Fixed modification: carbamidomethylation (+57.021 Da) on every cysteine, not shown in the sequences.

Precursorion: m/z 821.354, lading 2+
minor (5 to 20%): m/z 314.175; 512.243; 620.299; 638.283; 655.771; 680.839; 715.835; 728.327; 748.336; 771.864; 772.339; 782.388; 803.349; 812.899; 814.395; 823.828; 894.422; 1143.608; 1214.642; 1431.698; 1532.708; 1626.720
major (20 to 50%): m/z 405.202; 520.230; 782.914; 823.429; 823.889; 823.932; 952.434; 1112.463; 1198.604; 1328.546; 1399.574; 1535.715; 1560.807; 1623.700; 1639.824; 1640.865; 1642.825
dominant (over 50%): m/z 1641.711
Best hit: ELASECGFEVDEEK
Match confidence: confident
Competing matches: none found
Mods: only the fixed ones; Theoretical neutral mass: 1640.6876 Da; Explained intensity: 35%
Assignments:
m/z 1641.711: precursor
m/z 952.434: y8
m/z 1112.463: y9
m/z 1399.574: y12
m/z 520.230: y4
m/z 405.202: y3
m/z 1328.546: y11
m/z 748.336: y6
m/z 512.243: b5-H2O
m/z 314.175: b3
m/z 655.771: y11-H2O(2+)

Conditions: The protein sample was treated with trypsin for digestion. Instrument = timsTOF Pro.